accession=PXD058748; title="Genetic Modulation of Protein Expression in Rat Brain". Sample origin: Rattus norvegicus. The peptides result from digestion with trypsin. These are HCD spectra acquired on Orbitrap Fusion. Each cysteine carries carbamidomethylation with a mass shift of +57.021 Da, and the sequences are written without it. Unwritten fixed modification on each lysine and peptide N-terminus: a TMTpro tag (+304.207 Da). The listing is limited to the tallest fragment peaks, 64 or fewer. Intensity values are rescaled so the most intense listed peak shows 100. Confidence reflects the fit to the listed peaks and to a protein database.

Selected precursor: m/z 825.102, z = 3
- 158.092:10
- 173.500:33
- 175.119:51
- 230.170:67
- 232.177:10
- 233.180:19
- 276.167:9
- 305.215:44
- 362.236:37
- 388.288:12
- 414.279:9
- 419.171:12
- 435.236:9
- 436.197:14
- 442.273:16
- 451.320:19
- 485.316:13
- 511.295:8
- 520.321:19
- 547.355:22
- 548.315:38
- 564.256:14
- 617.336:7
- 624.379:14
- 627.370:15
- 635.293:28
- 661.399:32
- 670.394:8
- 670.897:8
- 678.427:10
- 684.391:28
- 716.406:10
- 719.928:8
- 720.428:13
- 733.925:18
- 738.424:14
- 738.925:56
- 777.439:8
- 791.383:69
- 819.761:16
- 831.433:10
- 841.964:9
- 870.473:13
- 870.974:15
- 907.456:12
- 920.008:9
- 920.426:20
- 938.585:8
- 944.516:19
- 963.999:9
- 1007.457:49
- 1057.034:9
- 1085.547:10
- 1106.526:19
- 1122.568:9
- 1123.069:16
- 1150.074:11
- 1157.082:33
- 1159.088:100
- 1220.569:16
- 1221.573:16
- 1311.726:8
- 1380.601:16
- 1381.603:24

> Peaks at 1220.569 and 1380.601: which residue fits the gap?
Spacing 160.032 -> cysteine (C) with carbamidomethylation, residue mass 160.031.

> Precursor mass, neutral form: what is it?
It comes to 2472.284 Da, via (m/z − 1.00728) × 3.

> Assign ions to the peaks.
158.09  y1-NH3
175.12  y1
276.17  y2
305.22  whole tag
362.24  b1
419.17  y3-NH3
436.20  y3
520.32  a2
547.36  b4++
548.32  b2
564.26  y4
627.37  b5++
635.29  y5
661.40  b3
684.39  b6++
733.93  b7++
777.44  b8++
791.38  y7
841.96  b9++
870.47  b10++
870.97  b10++ isotope
920.01  b11++
920.43  y8
1007.46  y9
1106.53  y10
1220.57  y11
1221.57  y11 isotope
1380.60  y12
1381.60  y12 isotope

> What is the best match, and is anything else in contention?
  GWLKCNVSEGVAQCTR: 99%

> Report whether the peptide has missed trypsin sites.
Cleavage did not occur after K4; the total is 1.